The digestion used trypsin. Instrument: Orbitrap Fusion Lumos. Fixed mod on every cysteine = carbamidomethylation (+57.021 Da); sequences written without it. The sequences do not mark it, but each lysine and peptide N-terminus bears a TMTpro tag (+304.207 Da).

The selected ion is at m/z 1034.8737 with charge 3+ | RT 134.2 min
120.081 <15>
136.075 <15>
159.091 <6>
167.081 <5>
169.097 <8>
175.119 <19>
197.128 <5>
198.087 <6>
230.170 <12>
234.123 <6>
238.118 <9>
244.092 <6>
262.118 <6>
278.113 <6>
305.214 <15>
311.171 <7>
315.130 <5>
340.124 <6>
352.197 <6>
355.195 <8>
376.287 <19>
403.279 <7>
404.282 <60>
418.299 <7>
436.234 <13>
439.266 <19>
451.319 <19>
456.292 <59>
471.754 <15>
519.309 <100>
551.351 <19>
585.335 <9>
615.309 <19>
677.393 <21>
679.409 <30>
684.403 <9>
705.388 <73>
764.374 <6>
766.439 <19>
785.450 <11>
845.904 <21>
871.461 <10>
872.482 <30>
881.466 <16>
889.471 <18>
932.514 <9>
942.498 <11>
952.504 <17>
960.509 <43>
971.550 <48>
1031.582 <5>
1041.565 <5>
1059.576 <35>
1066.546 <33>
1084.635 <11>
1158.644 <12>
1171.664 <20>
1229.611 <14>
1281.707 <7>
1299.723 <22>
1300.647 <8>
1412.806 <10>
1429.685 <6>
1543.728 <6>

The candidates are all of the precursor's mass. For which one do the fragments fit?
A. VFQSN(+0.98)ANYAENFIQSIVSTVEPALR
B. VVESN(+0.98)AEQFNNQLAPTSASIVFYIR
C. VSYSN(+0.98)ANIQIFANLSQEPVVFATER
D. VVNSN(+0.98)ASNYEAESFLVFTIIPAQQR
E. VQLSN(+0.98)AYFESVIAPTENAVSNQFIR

A fits best.

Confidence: very strong
What each peak is:
- y1 +R, 175.119
- y4 +PAL, 456.292
- y5 +E, 585.335
- y6 +V, 684.403
- y7 +T, 785.450
- y8 +S, 872.482
- y9 +V, 971.550
- y10 +I, 1084.635
- y11 +S, 1171.664
- y12 +Q, 1299.723
- y13 +I, 1412.806
- b1 +V, 404.282
- b2 +F, 551.351
- b3 +Q, 679.409
- b4 +S, 766.439
- b5 +N(+0.98), 881.466
- b6 +A, 952.504
- b7 +N, 1066.546
- b8 +Y, 1229.611
- b9 +A, 1300.647
- b10 +E, 1429.685
- b11 +N, 1543.728
- y4-NH3, 439.266
- y12-H2O, 1281.707
- a1, 376.287
- int(PA), 169.097
- int(NF-CO), 234.123
- int(EN), 244.092
- int(NF), 262.118
- int(NY), 278.113
- int(AEN), 315.130
- imm(F), 120.081
- imm(Y), 136.075
- whole tag, 305.214